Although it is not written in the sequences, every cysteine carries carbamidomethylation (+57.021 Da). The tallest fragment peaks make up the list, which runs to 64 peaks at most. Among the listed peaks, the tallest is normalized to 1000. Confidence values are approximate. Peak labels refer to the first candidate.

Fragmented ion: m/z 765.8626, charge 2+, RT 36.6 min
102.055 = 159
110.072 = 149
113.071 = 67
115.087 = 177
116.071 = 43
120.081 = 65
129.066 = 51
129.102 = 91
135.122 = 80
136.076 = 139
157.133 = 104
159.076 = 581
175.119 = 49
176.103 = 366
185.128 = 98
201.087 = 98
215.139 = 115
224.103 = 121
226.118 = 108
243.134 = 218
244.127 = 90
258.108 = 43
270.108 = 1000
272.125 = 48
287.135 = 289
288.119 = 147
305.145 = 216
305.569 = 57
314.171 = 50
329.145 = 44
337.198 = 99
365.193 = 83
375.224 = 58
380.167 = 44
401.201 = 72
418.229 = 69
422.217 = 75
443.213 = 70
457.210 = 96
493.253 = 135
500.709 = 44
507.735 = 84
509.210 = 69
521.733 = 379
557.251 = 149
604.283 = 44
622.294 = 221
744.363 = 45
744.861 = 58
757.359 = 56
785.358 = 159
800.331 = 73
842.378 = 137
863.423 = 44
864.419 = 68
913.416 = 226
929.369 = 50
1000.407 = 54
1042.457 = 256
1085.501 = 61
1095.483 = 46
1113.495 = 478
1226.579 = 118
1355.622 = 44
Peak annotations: 176.103 is y1 | 305.145 is y2 | 418.229 is y3 | 365.193 is b4 | 422.217 is b5 | 493.253 is b6 | 622.294 is b7 | 785.358 is b8 | 842.378 is b9 | 913.416 is b10 | 457.210 is b10++ | 1042.457 is b11 | 521.733 is b11++ | 1113.495 is b12 | 557.251 is b12++ | 1226.579 is b13 | 1355.622 is b14 | 159.076 is y1-NH3 | 287.135 is y2-H2O | 288.119 is y2-NH3 | 401.201 is y3-NH3 | 604.283 is b7-H2O | 1095.483 is b12-H2O | 337.198 is a4 | 757.359 is a8 | 1085.501 is a12 | 129.066 is int(GA) | 157.133 is int(AL-CO) | 185.128 is int(AL) | 201.087 is int(AE) | 215.139 is int(LE-CO) | 243.134 is int(LE) | 258.108 is int(GAE) | 272.125 is int(AEA) | 314.171 is int(EAL) | 329.145 is int(GAEA) | 443.213 is int(EALE) | 102.055 is immonium E | 110.072 is immonium H | 136.076 is immonium Y
Best match: IGGHGAEYGAEALER[Deamidated]
Confidence: 0.90
Also possible: none
Modifications: citrullination on R15; Precursor error: -0.3 ppm; Bonds covered: 11 of 14; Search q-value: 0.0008; Observed mass: 1529.711 Da

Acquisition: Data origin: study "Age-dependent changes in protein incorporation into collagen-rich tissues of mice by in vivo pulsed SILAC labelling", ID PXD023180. The sample was sourced from Mus musculus. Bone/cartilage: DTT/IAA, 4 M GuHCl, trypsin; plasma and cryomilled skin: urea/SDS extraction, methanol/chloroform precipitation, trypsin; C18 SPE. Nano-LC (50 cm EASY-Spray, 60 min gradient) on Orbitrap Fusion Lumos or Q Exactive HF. The sample: treatment: pulsed SILAC heavy lysine diet. Enzyme used for proteolysis: trypsin. Fragmentation: HCD.